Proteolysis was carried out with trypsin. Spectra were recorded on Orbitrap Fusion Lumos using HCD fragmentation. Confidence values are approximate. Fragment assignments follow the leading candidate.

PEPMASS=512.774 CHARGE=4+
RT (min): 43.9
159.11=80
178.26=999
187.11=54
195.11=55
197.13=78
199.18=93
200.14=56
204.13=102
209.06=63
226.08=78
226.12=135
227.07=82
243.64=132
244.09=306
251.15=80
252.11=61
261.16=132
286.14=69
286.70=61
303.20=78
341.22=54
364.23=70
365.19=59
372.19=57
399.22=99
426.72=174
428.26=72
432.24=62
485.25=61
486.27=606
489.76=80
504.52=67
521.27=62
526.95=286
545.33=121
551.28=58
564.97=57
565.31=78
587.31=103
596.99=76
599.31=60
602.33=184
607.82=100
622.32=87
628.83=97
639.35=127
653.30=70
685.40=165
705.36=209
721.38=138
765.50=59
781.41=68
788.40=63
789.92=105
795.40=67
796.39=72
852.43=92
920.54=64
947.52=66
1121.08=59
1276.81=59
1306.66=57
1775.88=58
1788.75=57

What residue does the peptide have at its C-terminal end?
K = lysine.

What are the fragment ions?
[(261.16, "y2"), (486.27, "y4"), (243.64, "y4²⁺"), (587.31, "y5"), (551.28, "y9²⁺"), (607.82, "y10²⁺"), (721.38, "y12²⁺"), (789.92, "y13²⁺"), (526.95, "y13³⁺"), (602.33, "y15³⁺"), (244.09, "b2"), (372.19, "y3-NH3"), (599.31, "y10-NH3²⁺"), (226.08, "b2-H2O"), (227.07, "b2-NH3"), (341.22, "int. NLL"), (364.23, "int. LIH"), (365.19, "int. IHN")]

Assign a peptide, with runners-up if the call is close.
DQLIHNLLKEEQTPQNK - 0.99

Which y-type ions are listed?
y2, y4, y5, y9, y10, y12, y13 and y15.

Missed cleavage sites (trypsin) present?
Yes, 1: after K9.

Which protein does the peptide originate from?
L-lactate dehydrogenase (LDHA, A0A2I3LGL2, Papio anubis), residues 35 to 51 (other genes whose proteins hold it: 2).

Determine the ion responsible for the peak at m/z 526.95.
m/z 526.95 is due to y13³⁺, that is, the last 13 residues (HNLLKEEQTPQNK), charge 3+.